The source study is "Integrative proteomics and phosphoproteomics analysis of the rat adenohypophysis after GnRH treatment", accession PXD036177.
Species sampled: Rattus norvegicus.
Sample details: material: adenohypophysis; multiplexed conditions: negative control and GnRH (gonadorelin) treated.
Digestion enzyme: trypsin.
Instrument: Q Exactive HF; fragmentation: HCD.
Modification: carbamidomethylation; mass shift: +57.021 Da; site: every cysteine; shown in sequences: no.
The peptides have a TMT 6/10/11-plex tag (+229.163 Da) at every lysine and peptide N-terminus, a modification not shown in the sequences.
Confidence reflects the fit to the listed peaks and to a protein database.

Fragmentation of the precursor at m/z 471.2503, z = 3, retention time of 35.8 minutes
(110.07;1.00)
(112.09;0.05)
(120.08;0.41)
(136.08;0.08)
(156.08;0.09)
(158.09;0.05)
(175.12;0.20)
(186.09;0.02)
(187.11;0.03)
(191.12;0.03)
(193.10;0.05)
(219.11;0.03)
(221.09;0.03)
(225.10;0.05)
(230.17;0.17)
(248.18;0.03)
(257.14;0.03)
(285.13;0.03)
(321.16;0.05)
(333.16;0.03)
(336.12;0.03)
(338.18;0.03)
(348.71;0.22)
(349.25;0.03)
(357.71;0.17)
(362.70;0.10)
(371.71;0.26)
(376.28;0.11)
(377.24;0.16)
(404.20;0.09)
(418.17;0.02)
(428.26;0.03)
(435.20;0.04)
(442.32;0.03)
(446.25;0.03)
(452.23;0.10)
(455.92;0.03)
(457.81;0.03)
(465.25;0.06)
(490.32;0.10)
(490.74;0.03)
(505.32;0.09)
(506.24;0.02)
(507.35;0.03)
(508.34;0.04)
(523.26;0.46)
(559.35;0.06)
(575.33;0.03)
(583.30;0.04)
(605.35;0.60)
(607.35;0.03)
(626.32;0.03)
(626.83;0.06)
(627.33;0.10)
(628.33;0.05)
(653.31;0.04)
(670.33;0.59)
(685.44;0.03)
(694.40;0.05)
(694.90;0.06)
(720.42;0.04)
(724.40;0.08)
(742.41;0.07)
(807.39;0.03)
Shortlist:
* FLN[Deamidated]HFANYR (99%)
Formula: C64[13C]4H95N16[15N]O16
Mass error: +3.1 ppm
Share of listed intensity explained: 74%
Organism: Rattus norvegicus
Measured neutral mass: 1410.729 Da
Stretches of unproven order: none
Interpreted peaks: 110.07 Imm-H | 112.09 Imm-R-NH3 | 120.08 Imm-F | 136.08 Imm-Y | 158.09 y1-NH3 | 175.12 y1 | 186.09 int AN | 191.12 int FA-CO | 219.11 int FA | 230.17 tag ion | 257.14 int HF-CO | 285.13 int HF | 321.16 y2-NH3 | 333.16 int FAN | 338.18 y2 | 349.25 a1 | 362.70 b4-H2O 2+ | 371.71 b4 2+ | 377.24 b1 | 404.20 y6 2+ | 435.20 y3-NH3 | 452.23 y3 | 465.25 parent-H2O 3+ | 490.32 b2 | 506.24 y4-NH3 | 523.26 y4 | 605.35 b3 | 653.31 y5-NH3 | 670.33 y5 | 724.40 b4-H2O | 742.41 b4 | 807.39 y6